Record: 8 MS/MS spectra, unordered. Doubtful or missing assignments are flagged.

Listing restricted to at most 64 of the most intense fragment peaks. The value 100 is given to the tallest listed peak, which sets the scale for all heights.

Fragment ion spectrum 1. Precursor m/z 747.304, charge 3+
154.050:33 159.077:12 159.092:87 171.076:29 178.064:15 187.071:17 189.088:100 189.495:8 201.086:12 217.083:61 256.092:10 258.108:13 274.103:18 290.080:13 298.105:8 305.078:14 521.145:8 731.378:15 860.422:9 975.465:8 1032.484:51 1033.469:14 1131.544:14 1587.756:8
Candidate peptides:
  SEGEAC(cam)C(cam)EWVGDEGAGHYVK | 0.90
Peak identities: 159.08 internal EG-CO, 159.09 immonium W, 187.07 internal EG, 189.09 a2, 201.09 internal EA, 217.08 b2, 256.09 b3-H2O, 258.11 internal GEA, 274.10 b3, 290.08 internal C(cam)E, 521.15 internal EAC(cam)C(cam), 731.38 y7, 860.42 y8, 975.47 y9, 1032.48 y10, 1131.54 y11

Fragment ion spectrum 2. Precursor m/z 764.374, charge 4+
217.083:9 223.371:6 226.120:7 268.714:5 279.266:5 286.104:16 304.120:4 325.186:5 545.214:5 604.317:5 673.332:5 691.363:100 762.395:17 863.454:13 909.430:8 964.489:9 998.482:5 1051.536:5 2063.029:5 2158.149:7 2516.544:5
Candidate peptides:
  KEGDDKPQVFENIVSESTSTTAPTSSATK | 0.60
Peak identities: 217.08 internal SE, 226.12 internal PQ, 325.19 internal PQV, 545.21 b5, 691.36 y7, 762.40 y8, 863.45 y9, 964.49 y10, 1051.54 y11

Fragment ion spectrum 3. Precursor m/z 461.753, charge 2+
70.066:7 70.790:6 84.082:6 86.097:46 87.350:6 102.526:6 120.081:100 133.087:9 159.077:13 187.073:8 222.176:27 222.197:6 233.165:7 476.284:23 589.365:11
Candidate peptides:
  DAFLLTSR | 0.90
Peak identities: 86.10 immonium L/I, 120.08 immonium F, 159.08 a2, 187.07 b2, 476.28 y4, 589.37 y5

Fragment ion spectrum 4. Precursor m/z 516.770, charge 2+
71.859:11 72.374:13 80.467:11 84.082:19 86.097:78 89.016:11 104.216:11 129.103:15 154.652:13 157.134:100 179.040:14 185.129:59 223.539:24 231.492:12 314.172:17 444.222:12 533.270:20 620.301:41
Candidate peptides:
  AIEVSPSSSR | 0.90
Peak identities: 86.10 immonium L/I, 157.13 a2, 185.13 b2, 314.17 b3, 533.27 y5, 620.30 y6

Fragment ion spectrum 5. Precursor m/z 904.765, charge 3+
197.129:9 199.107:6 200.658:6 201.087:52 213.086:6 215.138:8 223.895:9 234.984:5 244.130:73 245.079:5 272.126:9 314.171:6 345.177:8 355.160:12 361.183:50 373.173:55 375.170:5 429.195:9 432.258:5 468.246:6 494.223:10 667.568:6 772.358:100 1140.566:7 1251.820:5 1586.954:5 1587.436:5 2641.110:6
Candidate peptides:
  TAAEIDEANQVNVSNLRDPQADADR | 0.60
Peak identities: 201.09 internal AE, 213.09 internal DP, 244.13 b3, 245.08 internal DE, 272.13 internal AAE, 314.17 internal AEI, 345.18 a4, 355.16 b4-H2O, 361.18 y3, 373.17 b4, 429.20 internal AEID, 468.25 b5-H2O, 772.36 y7

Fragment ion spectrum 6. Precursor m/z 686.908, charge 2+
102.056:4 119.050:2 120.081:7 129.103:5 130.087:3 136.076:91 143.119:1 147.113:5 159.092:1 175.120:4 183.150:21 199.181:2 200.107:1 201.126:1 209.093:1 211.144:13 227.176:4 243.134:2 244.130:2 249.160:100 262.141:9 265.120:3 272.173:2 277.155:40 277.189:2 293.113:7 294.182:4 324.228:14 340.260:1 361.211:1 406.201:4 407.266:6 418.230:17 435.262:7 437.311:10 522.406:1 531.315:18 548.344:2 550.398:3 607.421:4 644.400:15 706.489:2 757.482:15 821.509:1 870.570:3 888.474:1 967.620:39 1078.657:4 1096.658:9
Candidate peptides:
  LYEPILLLGVDK | 0.99
Peak identities: 102.06 immonium E, 129.10 y1-H2O, 130.09 y1-NH3, 136.08 immonium Y, 147.11 y1, 183.15 internal PI-CO, 199.18 internal IL-CO, 211.14 internal PI, 227.18 internal IL, 244.13 y2-H2O, 249.16 a2, 262.14 y2, 265.12 internal YE-CO, 277.16 b2, 293.11 internal YE, 324.23 internal PIL, 340.26 internal ILL, 361.21 y3, 406.20 b3, 418.23 y4, 437.31 internal PILL, 531.32 y5, 550.40 internal PILLL, 607.42 internal PILLLG, 644.40 y6, 757.48 y7, 870.57 y8, 967.62 y9, 1078.66 y10-H2O, 1096.66 y10

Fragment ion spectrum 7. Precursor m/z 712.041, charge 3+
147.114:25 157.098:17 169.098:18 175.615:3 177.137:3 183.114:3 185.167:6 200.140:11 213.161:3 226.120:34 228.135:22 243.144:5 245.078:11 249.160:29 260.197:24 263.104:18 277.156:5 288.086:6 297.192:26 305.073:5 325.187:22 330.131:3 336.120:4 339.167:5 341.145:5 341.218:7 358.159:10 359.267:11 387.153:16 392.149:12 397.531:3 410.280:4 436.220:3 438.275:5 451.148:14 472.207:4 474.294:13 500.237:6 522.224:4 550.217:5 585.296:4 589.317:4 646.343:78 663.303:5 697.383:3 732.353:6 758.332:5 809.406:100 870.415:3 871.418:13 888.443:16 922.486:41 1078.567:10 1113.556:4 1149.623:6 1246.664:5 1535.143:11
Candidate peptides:
  GVFDELNLPAGVLYGDDVLK | 0.99
Peak identities: 147.11 y1, 157.10 b2, 169.10 internal PA, 185.17 internal VL-CO, 200.14 internal LN-CO, 213.16 internal VL, 226.12 internal PAG, 228.14 internal LN, 245.08 internal DE, 249.16 internal LY-CO, 260.20 y2, 263.10 internal FD, 277.16 internal LY, 288.09 internal GDD, 325.19 internal NLP, 330.13 internal DDV, 336.12 internal YGD, 341.22 internal LNL, 358.16 internal DEL, 359.27 y3, 387.15 internal GDDV, 392.15 internal FDE, 438.28 internal LNLP, 451.15 internal YGDD, 472.21 internal DELN, 474.29 y4, 589.32 y5, 646.34 y6, 758.33 b7-NH3, 809.41 y7, 871.42 b8-NH3, 888.44 b8, 922.49 y8, 1078.57 y10, 1113.56 b11, 1149.62 y11, 1246.66 y12

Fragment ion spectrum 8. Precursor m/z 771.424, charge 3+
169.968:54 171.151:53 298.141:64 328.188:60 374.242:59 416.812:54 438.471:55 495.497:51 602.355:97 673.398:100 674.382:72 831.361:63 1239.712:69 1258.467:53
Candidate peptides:
  LPTESEISVVIDSAVVAVENLK | 0.60
Peak identities: 328.19 y6-H2O^2+, 374.24 y3, 602.36 y5, 673.40 y6, 1239.71 y12-H2O

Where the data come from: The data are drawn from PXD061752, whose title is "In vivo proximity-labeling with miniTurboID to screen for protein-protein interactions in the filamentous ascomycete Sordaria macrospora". Origin (species): Sordaria macrospora. Digestion: trypsin. The mass spectrometer used for acquisition was Q Exactive HF. Where isotope peaks gave a fragment's charge, it was converted to its singly charged m/z.